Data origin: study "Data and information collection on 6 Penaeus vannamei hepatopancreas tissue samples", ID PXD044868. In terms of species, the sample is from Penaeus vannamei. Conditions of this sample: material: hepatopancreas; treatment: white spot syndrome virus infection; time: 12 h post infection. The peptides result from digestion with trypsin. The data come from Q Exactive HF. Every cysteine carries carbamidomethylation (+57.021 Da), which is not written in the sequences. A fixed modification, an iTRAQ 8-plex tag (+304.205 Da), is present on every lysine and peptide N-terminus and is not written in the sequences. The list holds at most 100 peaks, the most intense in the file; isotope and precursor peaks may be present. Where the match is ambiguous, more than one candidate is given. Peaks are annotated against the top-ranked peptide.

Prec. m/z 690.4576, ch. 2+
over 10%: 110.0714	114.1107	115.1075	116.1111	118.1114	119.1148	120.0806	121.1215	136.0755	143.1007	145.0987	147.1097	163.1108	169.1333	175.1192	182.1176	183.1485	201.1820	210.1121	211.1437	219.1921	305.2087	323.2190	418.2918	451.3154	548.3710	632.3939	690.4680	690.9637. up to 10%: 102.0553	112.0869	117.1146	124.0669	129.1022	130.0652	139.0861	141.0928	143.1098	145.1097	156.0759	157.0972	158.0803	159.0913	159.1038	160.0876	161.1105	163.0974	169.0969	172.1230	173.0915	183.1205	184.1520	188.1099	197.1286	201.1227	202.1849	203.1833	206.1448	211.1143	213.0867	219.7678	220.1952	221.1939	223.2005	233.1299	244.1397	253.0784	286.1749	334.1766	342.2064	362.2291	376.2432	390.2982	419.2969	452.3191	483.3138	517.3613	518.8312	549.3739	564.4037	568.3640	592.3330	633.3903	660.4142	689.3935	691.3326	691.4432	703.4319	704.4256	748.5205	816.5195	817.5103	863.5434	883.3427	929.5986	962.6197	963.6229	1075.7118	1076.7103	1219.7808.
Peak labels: 114.1107 is reporter ion, 115.1075 is reporter ion, 116.1111 is reporter ion, 117.1146 is reporter ion, 118.1114 is reporter ion, 119.1148 is reporter ion, 121.1215 is reporter ion, 390.2982 is a1, 418.2918 is b1, 419.2969 is b1 13C, 451.3154 is y1, 452.3191 is y1 13C, 517.3613 is b2, 564.4037 is y2, 632.3939 is b3, 703.4319 is b4, 748.5205 is y4, 816.5195 is b5, 863.5434 is y5, 929.5986 is b6, 962.6197 is y6, 963.6229 is y6 13C
Putative IDs:
* LVDALLK, probability 90%
* IVDALLK, probability 10%
Leucine and isoleucine cannot be told apart here.
Elemental formula: C50[13C]14H114N14[15N]2O16; Theoretical neutral mass: 1378.9009 Da; Precursor mass error: -0.2 ppm; Matched intensity: 44%; Precursor neutral mass: 1378.901 Da